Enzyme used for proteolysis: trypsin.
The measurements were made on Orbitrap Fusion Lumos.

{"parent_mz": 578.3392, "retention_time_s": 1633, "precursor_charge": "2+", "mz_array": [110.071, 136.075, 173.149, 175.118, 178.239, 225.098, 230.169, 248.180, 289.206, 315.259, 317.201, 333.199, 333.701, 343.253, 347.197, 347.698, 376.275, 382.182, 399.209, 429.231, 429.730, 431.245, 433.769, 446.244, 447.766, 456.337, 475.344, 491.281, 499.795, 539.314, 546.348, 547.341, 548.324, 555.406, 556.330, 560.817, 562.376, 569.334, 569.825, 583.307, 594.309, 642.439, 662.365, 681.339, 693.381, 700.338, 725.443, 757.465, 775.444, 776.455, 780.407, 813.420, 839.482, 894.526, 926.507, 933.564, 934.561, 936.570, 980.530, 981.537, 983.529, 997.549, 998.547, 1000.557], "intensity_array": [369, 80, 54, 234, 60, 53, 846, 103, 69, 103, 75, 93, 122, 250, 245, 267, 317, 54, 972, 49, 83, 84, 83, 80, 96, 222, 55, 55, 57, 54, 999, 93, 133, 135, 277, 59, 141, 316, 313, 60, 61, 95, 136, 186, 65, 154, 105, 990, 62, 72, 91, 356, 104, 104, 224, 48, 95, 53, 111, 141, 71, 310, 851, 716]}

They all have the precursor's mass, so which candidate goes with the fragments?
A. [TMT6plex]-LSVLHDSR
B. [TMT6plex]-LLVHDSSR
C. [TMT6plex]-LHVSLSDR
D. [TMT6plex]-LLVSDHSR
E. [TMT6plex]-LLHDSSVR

Result: D, [TMT6plex]-LLVSDHSR. How many b and y ions does each candidate match? 7 for A, 9 for B, 5 for C, 12 for D and 6 for E.

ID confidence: 99%
Peaks accounted for: {"757.465": "b5+", "399.209": "y3+", "230.169": "whole tag", "110.071": "imm(H)", "813.420": "y7+", "569.334": "precursor-H2O++", "569.825": "precursor-NH3++", "343.253": "b1+", "175.118": "y1+", "456.337": "b2+", "700.338": "y6+", "555.406": "b3+", "894.526": "b6+", "315.259": "a1+", "447.766": "b6++", "642.439": "b4+", "491.281": "b7++", "382.182": "y3-NH3+"}